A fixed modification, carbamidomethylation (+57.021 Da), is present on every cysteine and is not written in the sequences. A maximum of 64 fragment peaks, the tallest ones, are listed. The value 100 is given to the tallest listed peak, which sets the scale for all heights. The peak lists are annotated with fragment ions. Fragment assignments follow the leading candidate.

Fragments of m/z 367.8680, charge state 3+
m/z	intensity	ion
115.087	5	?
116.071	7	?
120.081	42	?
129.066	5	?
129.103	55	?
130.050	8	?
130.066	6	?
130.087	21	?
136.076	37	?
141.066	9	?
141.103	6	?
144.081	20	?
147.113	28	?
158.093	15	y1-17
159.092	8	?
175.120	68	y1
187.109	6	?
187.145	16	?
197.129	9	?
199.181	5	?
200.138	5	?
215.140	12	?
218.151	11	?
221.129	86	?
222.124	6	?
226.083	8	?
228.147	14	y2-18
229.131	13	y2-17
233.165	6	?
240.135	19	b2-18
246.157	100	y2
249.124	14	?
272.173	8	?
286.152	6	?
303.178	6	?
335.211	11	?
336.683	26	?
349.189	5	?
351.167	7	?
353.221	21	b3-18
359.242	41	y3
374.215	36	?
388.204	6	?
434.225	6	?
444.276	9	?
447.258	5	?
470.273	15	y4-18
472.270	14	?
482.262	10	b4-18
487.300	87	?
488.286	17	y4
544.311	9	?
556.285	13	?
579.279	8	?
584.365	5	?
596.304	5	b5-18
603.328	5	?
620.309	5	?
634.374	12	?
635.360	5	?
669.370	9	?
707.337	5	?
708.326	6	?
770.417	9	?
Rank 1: EKLENELAR (0.99)
Modifications: none | Chemical formula: C46H80N14O17 | Calculated mass: 1100.5826 Da | Precursor mass error: -0.4 ppm | Matched intensity: 31% | Cleavages seen: 4 of 8

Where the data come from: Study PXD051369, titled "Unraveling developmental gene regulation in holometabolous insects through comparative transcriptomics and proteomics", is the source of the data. The biological material was derived from Bombyx mori. Proteins were subjected to digestion with trypsin. Acquired on Orbitrap Exploris 480 with HCD.